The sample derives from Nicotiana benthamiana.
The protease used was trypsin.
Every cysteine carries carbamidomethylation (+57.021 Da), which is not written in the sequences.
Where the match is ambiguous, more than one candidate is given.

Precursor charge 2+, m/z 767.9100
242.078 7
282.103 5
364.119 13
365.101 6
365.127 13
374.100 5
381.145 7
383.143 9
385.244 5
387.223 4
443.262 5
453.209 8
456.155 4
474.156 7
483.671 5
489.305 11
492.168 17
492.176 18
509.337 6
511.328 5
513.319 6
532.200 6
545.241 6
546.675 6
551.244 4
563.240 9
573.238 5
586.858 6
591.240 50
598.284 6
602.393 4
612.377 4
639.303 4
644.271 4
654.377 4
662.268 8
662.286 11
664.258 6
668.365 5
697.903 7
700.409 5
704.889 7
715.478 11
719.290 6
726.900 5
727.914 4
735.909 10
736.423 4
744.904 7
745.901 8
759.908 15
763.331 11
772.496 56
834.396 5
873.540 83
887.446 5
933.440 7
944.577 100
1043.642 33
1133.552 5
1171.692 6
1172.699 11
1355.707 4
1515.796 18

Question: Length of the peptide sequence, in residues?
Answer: Number of residues: 15.

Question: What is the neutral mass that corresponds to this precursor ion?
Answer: 1533.805 Da; that is (m/z − 1.00728) times 2.

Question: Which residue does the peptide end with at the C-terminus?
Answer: K, that is, lysine.

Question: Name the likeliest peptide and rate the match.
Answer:
#1 M[Oxidation]SEQVATGLLSGVVK: very strong

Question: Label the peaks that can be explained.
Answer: 489.305 [y_5+], 602.393 [y_6+], 715.478 [y_7+], 772.496 [y_8+], 873.540 [y_9+], 944.577 [y_10+], 1043.642 [y_11+], 1171.692 [y_12+], 364.119 [b_3+], 492.176 [b_4+], 591.240 [b_5+], 662.286 [b_6+], 763.331 [b_7+], 933.440 [b_9+], 1133.552 [b_11+], 385.244 [y_4-NH3+], 513.319 [y_11-H2O++], 573.238 [b_5-H2O+], 598.284 [b_6-CH4SO+], 644.271 [b_6-H2O+], 735.909 [parent-CH4SO++]

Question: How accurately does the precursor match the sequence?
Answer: Calculation gives m/z 767.9109, hence an error of -1.2 ppm.

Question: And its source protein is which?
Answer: Uncharacterized protein LOC104210178 (LOC104210178, A0A1U7V6E6, Nicotiana sylvestris), residues 303 to 317; the same sequence is also encoded elsewhere (other genes: 2).